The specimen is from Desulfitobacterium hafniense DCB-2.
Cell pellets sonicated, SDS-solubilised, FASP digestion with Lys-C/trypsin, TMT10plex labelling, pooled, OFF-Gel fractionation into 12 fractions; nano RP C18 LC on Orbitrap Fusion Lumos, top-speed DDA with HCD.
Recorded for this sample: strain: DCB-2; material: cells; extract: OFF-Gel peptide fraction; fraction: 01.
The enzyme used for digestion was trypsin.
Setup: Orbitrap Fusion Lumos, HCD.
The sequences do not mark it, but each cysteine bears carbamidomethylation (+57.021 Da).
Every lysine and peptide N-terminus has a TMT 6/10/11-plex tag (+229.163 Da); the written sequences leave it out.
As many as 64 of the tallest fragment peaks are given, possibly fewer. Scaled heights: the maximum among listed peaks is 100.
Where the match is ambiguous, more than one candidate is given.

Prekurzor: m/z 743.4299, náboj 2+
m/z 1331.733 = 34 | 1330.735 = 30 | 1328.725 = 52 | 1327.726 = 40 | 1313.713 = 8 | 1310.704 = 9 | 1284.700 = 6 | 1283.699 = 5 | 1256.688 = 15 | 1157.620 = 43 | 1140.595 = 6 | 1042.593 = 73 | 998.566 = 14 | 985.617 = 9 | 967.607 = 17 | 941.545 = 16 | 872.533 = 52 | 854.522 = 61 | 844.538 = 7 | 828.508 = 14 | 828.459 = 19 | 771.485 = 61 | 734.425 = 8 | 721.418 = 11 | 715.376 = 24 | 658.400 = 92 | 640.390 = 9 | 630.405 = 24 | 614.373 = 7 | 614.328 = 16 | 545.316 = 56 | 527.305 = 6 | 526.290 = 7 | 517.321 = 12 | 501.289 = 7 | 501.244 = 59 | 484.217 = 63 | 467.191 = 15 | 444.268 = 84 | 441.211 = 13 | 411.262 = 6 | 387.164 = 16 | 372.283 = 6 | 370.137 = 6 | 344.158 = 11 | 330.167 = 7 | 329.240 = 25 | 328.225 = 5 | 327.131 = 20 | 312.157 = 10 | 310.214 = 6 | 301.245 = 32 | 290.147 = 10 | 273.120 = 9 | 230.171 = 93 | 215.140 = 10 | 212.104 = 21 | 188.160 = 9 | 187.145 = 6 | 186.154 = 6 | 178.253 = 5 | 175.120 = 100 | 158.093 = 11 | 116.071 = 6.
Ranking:
- VDTLITIPNDR - 0.99
Mods: only the fixed ones; Molecular formula: C62[13C]4H113N16[15N]O21; Precursor mass error: +3.4 ppm; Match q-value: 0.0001; Taxon: Desulfitobacterium hafniense; Residues the ladder does not order: P8-N9
Peak labels: y1 +R at 175.120, y2 +D at 290.147, y4 +PN at 501.244, y5 +I at 614.328, y6 +T at 715.376, y7 +I at 828.459, y8 +L at 941.545, y9 +T at 1042.593, y10 +D at 1157.620, b1 +V at 329.240, b2 +D at 444.268, b3 +T at 545.316, b4 +L at 658.400, b5 +I at 771.485, b6 +T at 872.533, b7 +I at 985.617, y1-NH3 at 158.093, y2-NH3 at 273.120, y3-NH3 at 387.164, y4-NH3 at 484.217, y10-NH3 at 1140.595, b3-H2O at 527.305, b4-H2O at 640.390, b6-H2O at 854.522, b7-H2O at 967.607, a1 at 301.245, a3 at 517.321, a4 at 630.405, a6 at 844.538, precursor-H2O++ at 734.425, int TL-CO at 187.145, int PN at 212.104, int TL at 215.140, int TLI-H2O at 310.214, int DTL-H2O at 312.157, int PND at 327.131, int TLI at 328.225, int DTL at 330.167, intact tag at 230.171